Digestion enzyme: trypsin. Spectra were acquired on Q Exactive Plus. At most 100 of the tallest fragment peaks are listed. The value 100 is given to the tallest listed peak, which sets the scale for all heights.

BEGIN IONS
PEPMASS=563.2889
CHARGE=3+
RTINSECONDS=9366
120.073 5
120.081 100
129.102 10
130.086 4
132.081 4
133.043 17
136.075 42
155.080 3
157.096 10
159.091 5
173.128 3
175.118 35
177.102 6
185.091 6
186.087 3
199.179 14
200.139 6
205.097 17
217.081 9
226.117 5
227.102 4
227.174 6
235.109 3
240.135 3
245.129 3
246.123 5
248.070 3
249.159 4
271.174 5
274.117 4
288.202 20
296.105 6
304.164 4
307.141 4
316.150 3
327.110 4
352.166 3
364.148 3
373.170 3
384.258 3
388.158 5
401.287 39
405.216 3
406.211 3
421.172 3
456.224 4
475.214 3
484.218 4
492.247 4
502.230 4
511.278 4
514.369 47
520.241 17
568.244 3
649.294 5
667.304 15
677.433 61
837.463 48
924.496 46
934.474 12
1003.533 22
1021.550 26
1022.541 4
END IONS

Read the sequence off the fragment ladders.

The neutral mass calculated from the precursor m/z 563.2889 and charge 3+ is 1686.845 Da.

y ions: C-terminus first, starting mass water plus a proton (19.018):
y1 175.118: +156.100 = R
y2 288.202: +113.084 = L/I
y3 401.287: +113.085 = L/I
y4 514.369: +113.082 = L/I
y5 677.433: +163.064 = Y
y6 837.463: +160.030 = C(+57.02)
y7 924.496: +87.033 = S
y8 1021.550: +97.054 = P
The whole peptide (MH+) lies 666.30 above the last y ion, matching residues not identified by this step

b ions: N-terminus first, starting mass one proton (1.007):
b2 205.097: +204.090 = a gap consistent with F + G
b3 304.164: +99.067 = V
b4 405.216: +101.052 = T
b5 520.241: +115.025 = D
b6 667.304: +147.063 = F

Reading, N- to C-terminus: <204.090>VTDFPSC(cam)YLLLR (unresolved stretches are given as masses). L is written for L/I.

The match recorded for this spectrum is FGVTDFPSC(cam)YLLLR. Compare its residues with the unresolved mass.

204.090: FG, 204.090 by calculation
Whole peptide: calculated 1686.844 Da, measured 1686.845.

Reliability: 99%
Annotated peaks:
120.081  imm(F)
677.433  y5+
837.463  y6+
514.369  y4+
924.496  y7+
136.075  imm(Y)
401.287  y3+
175.118  y1+
1021.550  y8+
1003.533  y8-H2O+
288.202  y2+
133.043  imm(C(cam))
205.097  b2+
520.241  b5+
667.304  b6+
199.179  internal LL-CO
129.102  internal GV-CO
157.096  internal GV
217.081  internal TD
185.091  internal PS
177.102  a2+
227.174  internal LL
649.294  b6-H2O+
271.174  y2-NH3+
502.230  b5-H2O+
304.164  b3+
511.278  y8++
492.247  a5+
248.070  internal SC(cam)
364.148  internal TDF
405.216  b4+
384.258  y3-NH3+
316.150  internal VTD
373.170  internal GVTD
245.129  internal FP